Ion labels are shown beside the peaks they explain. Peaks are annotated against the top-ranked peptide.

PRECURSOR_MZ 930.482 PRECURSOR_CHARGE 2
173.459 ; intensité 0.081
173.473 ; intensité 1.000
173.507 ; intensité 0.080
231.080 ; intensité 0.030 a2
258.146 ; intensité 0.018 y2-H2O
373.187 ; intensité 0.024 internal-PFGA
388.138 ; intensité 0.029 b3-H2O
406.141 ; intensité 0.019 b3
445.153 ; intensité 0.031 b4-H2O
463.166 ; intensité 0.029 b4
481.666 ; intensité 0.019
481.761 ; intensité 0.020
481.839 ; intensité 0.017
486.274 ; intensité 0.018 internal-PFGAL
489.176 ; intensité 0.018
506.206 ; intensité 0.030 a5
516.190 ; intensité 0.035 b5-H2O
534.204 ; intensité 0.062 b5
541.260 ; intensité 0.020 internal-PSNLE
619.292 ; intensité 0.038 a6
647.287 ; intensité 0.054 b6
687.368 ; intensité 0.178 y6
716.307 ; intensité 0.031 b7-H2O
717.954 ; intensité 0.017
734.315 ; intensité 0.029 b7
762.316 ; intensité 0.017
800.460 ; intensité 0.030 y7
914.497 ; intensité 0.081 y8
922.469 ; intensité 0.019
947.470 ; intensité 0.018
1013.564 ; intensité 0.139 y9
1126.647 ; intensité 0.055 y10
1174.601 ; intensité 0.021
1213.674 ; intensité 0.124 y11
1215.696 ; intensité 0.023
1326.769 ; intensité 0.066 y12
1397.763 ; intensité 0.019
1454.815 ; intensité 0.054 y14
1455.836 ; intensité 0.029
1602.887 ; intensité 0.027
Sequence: C(cm)PFGALSIVNLPSNLEK
Estimated probability: 99%
Modifications: carboxymethylation on C1; Chemical formula: C83H134N20O26S; Calculated mass: 1858.9499 Da; Matched intensity: 46%; Bond coverage: 9 of 16; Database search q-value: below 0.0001; Precursor neutral mass: 1858.949 Da

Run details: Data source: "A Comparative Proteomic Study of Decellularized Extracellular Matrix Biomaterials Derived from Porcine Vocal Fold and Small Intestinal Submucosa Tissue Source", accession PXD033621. Source species: Sus scrofa. Sample details: material: vocal fold; treatment: decellularized. Digestion: trypsin. Instrument for these spectra: Orbitrap Fusion.